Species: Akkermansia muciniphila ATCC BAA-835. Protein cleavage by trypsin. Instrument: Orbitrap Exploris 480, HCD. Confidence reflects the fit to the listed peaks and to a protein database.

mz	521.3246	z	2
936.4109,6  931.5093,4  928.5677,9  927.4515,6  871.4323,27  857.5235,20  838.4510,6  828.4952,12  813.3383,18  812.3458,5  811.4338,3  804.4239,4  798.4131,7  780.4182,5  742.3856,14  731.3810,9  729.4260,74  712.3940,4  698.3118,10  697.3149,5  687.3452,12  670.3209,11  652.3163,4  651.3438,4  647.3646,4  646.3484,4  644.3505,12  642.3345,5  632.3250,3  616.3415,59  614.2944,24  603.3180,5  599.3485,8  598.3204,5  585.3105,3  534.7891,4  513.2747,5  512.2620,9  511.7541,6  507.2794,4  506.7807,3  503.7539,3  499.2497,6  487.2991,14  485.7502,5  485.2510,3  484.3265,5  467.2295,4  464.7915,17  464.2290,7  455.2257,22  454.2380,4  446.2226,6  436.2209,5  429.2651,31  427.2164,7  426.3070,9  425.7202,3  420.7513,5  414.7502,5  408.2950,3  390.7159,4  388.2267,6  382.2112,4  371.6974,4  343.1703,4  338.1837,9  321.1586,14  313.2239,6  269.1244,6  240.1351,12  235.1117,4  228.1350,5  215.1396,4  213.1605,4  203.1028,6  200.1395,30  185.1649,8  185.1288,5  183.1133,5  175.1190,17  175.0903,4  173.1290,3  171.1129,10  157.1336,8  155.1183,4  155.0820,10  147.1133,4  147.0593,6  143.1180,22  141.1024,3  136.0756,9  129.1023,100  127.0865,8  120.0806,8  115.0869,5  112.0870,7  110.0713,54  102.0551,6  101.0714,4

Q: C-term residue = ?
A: R (arginine).

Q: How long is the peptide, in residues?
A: Residues: 9.

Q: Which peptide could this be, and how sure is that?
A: IAKIEVVNR, secure

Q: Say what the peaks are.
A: y6 (729.43); y5 (616.34); y7^2 (429.27); y7 (857.52); y1 (175.12); y4 (487.30); y8 (928.57); b4 (426.31); a2 (157.13); imm. R-17 (112.09); imm. E (102.06); b3 (313.22); y3 (388.23); b2 (185.13); y7-17^2 (420.75); y6-17 (712.39); b4-18 (408.30)